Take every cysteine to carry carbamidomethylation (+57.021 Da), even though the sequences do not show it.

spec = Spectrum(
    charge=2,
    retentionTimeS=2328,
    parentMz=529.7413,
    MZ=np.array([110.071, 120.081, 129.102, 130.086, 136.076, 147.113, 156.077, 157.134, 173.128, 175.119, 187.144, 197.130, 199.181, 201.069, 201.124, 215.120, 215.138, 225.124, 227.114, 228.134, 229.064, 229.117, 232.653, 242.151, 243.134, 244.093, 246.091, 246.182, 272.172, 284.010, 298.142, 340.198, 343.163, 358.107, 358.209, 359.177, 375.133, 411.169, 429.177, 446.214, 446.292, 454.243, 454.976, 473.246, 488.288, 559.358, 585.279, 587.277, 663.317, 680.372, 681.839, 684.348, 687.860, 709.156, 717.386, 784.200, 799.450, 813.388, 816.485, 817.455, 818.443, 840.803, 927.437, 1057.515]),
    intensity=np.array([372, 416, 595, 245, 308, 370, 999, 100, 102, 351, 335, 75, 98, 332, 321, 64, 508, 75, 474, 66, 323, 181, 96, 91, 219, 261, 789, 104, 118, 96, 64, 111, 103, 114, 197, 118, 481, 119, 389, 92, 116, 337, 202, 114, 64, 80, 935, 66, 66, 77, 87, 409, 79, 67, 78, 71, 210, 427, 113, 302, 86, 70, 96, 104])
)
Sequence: MNEVMNLAH, probability 0.99
Elemental formula: C43H71N13O14S2 | Precursor mass error: -0.4 ppm | Matched intensity: 48% | Source protein: Inositol 1,4,5-trisphosphate-gated calcium channel ITPR2 (ITPR2, Q14571) | Location: 1231-1239 | Taxon: Homo sapiens
Peak labels: {"imm(H)": 110.071, "y1": 156.077, "int. EV-CO": 201.124, "y2": 227.114, "int. NL": 228.134, "b2-NH3": 229.064, "int. EV": 229.117, "int. NE": 244.093, "b2": 246.091, "y3": 340.198, "int. NEV": 343.163, "b3-NH3": 358.107, "int. MNL": 359.177, "b3": 375.133, "y4": 454.243, "y5": 585.279, "y6": 684.348, "y7": 813.388, "y8": 927.437}

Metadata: The sample was sourced from Homo sapiens. Fragmentation technique: HCD.